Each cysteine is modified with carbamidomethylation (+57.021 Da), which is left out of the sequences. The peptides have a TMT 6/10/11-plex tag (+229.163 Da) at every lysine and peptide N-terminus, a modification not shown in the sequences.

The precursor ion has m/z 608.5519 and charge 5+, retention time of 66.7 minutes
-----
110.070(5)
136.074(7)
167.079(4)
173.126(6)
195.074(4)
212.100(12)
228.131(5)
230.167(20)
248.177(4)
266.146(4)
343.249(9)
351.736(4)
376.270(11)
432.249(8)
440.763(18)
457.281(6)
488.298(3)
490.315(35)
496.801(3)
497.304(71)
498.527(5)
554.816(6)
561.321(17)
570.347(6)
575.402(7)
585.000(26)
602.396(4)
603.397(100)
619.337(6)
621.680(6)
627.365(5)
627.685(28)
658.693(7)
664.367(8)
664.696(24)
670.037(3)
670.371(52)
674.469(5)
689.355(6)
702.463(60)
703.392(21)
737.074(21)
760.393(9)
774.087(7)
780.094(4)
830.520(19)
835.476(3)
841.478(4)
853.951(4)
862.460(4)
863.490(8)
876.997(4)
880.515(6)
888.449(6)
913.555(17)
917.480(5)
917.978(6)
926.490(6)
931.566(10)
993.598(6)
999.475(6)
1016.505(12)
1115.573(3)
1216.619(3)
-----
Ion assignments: y1+ = 376.270, y3+ = 570.347, y6+ = 880.515, y6++ = 440.763, y7+ = 993.598, y7++ = 497.304, y8++ = 554.816, y9++ = 619.337, y11++ = 841.478, y11+++ = 561.321, y12++ = 876.997, y12+++ = 585.000, y13+++ = 627.685, y14+++ = 670.371, y15+++ = 703.392, y16+++ = 737.074, b1+ = 343.249, b2+ = 490.315, b3+ = 603.397, b4+ = 702.463, b5+ = 830.520, b6+ = 931.566, y6-NH3+ = 863.490, y6-NH3++ = 432.249, b6-H2O+ = 913.555, a3+ = 575.402, a4+ = 674.469, internal-VQ = 228.131, internal-SKED = 689.355, immonium H = 110.070, intact tag = 230.167
First choice: LFLVQTVQQASKEDIPGRGHK - very high
PTMs: only the fixed ones; Calculated mass: 3037.7645 Da; Precursor error: -13.6 ppm; Share of listed intensity explained: 76%; Backbone bonds with an ion: 16 of 20; Protein: Latexin (Lxn, P70202); Organism: Mus musculus; Order not fixed by the main ion series: S11-K12, P16-R18, G19-H20

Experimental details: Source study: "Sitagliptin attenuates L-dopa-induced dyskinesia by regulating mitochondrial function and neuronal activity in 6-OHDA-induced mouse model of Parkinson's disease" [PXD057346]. Organism of origin: Mus musculus. Digestion enzyme: trypsin. The fragmentation method was HCD, and the measurements were made on Orbitrap Exploris 240.